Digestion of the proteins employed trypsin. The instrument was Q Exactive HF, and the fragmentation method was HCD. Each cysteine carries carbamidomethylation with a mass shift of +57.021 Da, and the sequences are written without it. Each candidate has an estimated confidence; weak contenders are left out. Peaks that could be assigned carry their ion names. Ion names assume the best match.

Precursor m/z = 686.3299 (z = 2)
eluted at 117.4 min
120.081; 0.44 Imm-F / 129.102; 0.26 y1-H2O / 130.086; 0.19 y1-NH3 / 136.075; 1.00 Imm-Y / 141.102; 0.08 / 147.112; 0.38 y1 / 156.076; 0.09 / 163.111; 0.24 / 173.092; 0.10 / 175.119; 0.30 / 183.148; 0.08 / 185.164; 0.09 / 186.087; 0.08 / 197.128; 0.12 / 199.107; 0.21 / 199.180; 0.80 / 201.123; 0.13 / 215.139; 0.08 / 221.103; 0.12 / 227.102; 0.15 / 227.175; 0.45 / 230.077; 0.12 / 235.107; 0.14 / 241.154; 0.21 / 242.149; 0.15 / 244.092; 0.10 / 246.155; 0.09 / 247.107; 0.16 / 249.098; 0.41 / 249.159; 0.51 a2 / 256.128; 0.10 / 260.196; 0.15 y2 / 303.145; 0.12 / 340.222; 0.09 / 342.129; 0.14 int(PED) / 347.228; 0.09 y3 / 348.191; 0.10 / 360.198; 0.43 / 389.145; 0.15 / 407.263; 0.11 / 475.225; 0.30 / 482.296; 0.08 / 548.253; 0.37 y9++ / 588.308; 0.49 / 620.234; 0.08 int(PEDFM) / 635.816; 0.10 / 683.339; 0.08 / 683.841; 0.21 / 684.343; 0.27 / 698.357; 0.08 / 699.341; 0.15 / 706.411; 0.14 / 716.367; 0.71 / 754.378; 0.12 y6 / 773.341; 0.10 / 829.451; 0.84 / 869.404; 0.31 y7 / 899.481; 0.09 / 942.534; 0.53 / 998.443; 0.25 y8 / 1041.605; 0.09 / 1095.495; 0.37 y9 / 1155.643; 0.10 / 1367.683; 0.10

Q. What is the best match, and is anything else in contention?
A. {"YLPEDFMESLK": "99%"}
Another precursor seems to contribute: ILTATVDNANVLLQIDNAR, 3+, precursor 685.38. Ions: 175.119 (y1); 227.175 (b2); 246.155 (y2); 360.198 (y3); 475.225 (y4); 588.308 (y5); 716.367 (y6); 829.451 (y7); 899.481 (b9); 942.534 (y8); 1041.605 (y9); 1155.643 (y10)